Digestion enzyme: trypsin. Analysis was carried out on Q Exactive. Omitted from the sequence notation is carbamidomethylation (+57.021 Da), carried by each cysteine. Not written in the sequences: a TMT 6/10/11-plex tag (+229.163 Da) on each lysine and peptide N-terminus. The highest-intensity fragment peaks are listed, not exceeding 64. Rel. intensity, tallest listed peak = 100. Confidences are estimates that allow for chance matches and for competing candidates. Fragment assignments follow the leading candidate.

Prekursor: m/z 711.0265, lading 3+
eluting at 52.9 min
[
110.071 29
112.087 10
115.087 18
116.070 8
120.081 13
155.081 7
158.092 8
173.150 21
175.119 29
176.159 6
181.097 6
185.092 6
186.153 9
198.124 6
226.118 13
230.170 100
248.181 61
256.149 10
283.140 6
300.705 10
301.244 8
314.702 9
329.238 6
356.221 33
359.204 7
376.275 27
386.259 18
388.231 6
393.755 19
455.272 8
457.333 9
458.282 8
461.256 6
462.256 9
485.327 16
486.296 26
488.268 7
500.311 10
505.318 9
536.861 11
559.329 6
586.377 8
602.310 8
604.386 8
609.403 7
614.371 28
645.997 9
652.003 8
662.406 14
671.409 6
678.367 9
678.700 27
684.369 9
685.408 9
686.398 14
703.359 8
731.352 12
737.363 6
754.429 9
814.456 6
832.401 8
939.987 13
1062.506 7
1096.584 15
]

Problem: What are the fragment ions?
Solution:
- 376.275: y1
- 505.318: y2
- 604.386: y3
- 486.296: y6++
- 488.268: b3
- 602.310: b4
- 731.352: b5
- 832.401: b6
- 586.377: y3-H2O
- 1062.506: b8-H3PO4
- 703.359: a5
- 678.367: precursor-H3PO4+++
- 112.087: imm(R-NH3)
- 120.081: imm(F)
- 230.170: whole tag

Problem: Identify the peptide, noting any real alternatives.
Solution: SGNNETFT(+79.97)PNRVEK
P(correct): 98%

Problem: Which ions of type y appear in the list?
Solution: y1, y2, y3 and y6.

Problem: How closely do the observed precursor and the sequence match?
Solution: Against the calculated m/z of 711.0244, the error is +3.0 ppm.

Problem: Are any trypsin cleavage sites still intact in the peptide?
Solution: Cleavage did not occur after R11; the total is 1.

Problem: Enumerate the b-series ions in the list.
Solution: b3, b4, b5 and b6.